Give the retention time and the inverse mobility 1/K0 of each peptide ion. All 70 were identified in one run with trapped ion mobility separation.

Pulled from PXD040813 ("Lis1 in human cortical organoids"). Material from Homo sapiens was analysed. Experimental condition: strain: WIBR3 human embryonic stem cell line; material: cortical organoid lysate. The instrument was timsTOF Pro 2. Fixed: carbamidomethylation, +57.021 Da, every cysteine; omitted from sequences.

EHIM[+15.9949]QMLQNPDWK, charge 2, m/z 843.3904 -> 1/K0 1.007, RT 43.3 min
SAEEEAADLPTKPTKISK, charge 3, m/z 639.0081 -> 1/K0 0.835, RT 24.5 min
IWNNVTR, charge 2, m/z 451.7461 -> 1/K0 0.776, RT 18.6 min
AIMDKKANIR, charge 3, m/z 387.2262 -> 1/K0 0.718, RT 8.6 min
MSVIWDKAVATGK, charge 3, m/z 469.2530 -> 1/K0 0.787, RT 41.1 min
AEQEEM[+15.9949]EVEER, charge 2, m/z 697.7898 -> 1/K0 0.911, RT 10.4 min
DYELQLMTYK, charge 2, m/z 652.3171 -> 1/K0 0.918, RT 57.3 min
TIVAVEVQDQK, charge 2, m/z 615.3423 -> 1/K0 0.921, RT 30.0 min
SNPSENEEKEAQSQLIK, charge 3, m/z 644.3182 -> 1/K0 0.822, RT 25.6 min
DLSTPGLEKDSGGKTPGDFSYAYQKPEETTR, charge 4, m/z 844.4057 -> 1/K0 1.019, RT 44.0 min
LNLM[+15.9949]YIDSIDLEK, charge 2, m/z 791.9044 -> 1/K0 1.016, RT 65.7 min
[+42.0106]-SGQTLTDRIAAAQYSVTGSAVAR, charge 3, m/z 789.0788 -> 1/K0 1.030, RT 60.2 min
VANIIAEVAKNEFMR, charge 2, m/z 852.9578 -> 1/K0 1.106, RT 64.7 min
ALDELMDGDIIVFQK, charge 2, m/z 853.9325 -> 1/K0 1.034, RT 76.2 min
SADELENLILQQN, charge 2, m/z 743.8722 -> 1/K0 0.958, RT 71.1 min
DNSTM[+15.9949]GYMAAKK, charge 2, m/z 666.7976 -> 1/K0 0.903, RT 8.7 min
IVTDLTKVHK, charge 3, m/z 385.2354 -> 1/K0 0.674, RT 18.6 min
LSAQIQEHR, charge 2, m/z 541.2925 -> 1/K0 0.854, RT 9.6 min
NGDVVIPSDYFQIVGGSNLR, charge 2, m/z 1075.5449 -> 1/K0 1.174, RT 74.9 min
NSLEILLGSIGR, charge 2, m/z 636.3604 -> 1/K0 0.898, RT 72.3 min
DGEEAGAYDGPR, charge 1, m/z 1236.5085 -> 1/K0 1.494, RT 17.0 min
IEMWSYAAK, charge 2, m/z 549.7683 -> 1/K0 0.830, RT 43.9 min
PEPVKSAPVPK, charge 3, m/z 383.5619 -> 1/K0 0.752, RT 12.2 min
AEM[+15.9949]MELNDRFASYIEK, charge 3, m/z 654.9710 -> 1/K0 0.838, RT 52.0 min
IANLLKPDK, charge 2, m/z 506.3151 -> 1/K0 0.823, RT 20.4 min
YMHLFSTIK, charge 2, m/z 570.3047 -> 1/K0 0.865, RT 46.5 min
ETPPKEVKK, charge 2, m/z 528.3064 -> 1/K0 0.800, RT 0.2 min
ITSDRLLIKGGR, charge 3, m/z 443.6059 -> 1/K0 0.747, RT 18.2 min
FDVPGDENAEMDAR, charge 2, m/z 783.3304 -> 1/K0 0.978, RT 41.7 min
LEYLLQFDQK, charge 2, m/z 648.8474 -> 1/K0 0.932, RT 58.3 min
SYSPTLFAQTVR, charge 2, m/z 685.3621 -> 1/K0 0.957, RT 48.9 min
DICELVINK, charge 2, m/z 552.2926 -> 1/K0 0.859, RT 43.5 min
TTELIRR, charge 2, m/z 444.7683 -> 1/K0 0.772, RT 8.0 min
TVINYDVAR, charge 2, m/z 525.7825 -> 1/K0 0.820, RT 30.3 min
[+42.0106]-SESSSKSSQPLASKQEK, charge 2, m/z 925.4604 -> 1/K0 1.081, RT 6.6 min
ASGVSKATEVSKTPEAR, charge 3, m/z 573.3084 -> 1/K0 0.828, RT 9.6 min
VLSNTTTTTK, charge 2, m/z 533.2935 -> 1/K0 0.830, RT 7.0 min
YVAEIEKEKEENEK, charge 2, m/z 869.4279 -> 1/K0 1.082, RT 12.4 min
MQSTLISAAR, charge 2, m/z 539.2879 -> 1/K0 0.847, RT 26.6 min
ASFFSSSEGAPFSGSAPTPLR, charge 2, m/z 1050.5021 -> 1/K0 1.161, RT 63.0 min
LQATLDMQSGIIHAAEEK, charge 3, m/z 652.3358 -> 1/K0 0.898, RT 52.0 min
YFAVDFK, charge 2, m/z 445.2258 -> 1/K0 0.757, RT 45.4 min
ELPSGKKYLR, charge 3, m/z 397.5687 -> 1/K0 0.715, RT 13.7 min
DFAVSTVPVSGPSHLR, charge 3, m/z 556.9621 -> 1/K0 0.848, RT 47.4 min
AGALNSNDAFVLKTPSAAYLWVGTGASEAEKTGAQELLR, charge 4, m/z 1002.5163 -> 1/K0 1.074, RT 83.3 min
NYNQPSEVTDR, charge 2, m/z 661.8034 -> 1/K0 0.900, RT 14.7 min
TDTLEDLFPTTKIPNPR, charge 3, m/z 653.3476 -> 1/K0 0.852, RT 62.6 min
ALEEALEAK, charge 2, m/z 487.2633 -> 1/K0 0.793, RT 25.8 min
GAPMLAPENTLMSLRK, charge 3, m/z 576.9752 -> 1/K0 0.825, RT 54.3 min
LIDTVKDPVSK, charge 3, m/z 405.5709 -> 1/K0 0.701, RT 25.6 min
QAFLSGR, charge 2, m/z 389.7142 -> 1/K0 0.745, RT 15.8 min
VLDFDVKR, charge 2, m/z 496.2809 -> 1/K0 0.827, RT 29.1 min
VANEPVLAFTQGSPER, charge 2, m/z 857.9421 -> 1/K0 1.029, RT 49.6 min
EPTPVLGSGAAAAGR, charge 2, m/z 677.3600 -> 1/K0 0.918, RT 28.9 min
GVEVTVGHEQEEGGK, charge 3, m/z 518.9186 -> 1/K0 0.770, RT 14.3 min
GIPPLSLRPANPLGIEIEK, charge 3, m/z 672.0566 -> 1/K0 0.849, RT 67.6 min
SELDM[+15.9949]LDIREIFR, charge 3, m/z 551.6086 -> 1/K0 0.796, RT 69.4 min
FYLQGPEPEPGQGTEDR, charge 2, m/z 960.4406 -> 1/K0 1.056, RT 44.1 min
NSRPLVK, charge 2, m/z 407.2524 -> 1/K0 0.724, RT 2.3 min
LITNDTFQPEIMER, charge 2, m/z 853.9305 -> 1/K0 1.026, RT 55.9 min
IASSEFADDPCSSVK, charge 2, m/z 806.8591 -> 1/K0 0.988, RT 33.3 min
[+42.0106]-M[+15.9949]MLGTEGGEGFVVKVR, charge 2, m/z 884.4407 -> 1/K0 1.119, RT 59.5 min
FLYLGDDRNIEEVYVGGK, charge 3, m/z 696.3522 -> 1/K0 0.849, RT 61.6 min
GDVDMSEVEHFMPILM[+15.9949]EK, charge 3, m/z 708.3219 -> 1/K0 0.893, RT 73.4 min
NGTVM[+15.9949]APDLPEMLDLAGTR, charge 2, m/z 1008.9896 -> 1/K0 1.130, RT 74.1 min
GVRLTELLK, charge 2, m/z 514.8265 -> 1/K0 0.859, RT 41.7 min
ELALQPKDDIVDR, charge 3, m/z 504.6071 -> 1/K0 0.786, RT 39.2 min
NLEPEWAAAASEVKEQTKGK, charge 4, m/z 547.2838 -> 1/K0 0.798, RT 45.3 min
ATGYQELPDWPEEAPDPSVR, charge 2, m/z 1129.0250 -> 1/K0 1.158, RT 60.1 min
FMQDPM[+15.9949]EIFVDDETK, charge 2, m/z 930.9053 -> 1/K0 1.076, RT 58.1 min